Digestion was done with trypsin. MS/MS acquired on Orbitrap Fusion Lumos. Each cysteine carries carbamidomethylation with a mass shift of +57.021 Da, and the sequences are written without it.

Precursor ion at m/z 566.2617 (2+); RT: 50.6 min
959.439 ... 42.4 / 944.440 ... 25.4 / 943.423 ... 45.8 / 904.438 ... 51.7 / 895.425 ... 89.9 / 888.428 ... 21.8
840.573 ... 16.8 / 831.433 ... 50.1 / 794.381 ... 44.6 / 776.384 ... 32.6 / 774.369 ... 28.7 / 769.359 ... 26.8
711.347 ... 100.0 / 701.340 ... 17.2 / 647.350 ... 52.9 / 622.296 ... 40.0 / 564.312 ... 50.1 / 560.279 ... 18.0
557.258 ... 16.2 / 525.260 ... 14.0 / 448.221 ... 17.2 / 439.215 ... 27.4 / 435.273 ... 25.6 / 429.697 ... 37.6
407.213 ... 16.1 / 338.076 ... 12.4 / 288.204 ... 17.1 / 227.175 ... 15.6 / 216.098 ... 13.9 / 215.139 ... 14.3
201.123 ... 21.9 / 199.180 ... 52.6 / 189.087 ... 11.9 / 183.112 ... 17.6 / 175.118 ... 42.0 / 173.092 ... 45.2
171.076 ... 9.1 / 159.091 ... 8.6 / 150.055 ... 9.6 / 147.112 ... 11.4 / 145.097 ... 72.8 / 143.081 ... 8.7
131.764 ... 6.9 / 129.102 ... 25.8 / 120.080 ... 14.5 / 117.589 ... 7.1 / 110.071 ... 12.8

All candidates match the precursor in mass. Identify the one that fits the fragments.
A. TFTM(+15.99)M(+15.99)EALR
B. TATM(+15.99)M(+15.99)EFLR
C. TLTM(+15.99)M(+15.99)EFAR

Answer B: TATM(+15.99)M(+15.99)EFLR. Count of matched b and y ions: 2 for A, 8 for B and 2 for C.

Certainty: high
Fragment annotation:
175.118 → y1
288.204 → y2
435.273 → y3
564.312 → y4
711.347 → y5
429.697 → y6^2
959.439 → y7
173.092 → b2
647.350 → y5-64
794.381 → y6-64
145.097 → a2
557.258 → parent-18^2
120.080 → imm F